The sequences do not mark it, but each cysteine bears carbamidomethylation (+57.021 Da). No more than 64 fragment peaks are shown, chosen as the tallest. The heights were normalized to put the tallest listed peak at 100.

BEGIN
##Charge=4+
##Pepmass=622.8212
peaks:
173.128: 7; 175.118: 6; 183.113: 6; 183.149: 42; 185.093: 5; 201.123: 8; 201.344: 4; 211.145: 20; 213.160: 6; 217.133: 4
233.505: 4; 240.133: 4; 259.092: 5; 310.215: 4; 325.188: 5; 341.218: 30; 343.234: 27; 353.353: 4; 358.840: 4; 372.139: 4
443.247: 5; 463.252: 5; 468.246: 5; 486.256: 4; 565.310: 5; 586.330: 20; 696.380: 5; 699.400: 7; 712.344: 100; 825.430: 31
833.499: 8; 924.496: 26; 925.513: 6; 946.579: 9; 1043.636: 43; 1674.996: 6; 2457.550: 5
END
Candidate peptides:
1. EKIDPLEVEEGDPIVLPCNPPK - 90%
Modifications: only the fixed ones
Formula: C110H178N26O37S
Monoisotopic mass: 2487.2567 Da
Share of listed intensity explained: 63%
Bond coverage: 6 of 21
Source protein: Neural cell adhesion molecule L1-like protein (CHL1, O00533)
Position in protein: 136-157
Organism: Homo sapiens
Residues whose order the peaks leave open: E1-D4, P5-L6, E9-L16, P17-N19, P20-K22
Ion assignments:
- 183.15: int. PL-CO
- 211.15: int. PL
- 213.16: int. IV
- 240.13: b2-H2O+
- 259.09: int. EE
- 341.22: y3+
- 343.23: a3+
- 468.25: b4-H2O+
- 486.26: b4+
- 696.38: b6+
- 712.34: y6+
- 825.43: b7+
- 924.50: b8+

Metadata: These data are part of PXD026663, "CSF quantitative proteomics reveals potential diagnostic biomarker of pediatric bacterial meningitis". Material from Homo sapiens was analysed. Sample details: material: cerebrospinal fluid. The enzyme used for digestion was trypsin. Measured on Q Exactive. Peaks come from MaxQuant's processed lists, in which most multiply charged fragments are given as 1+.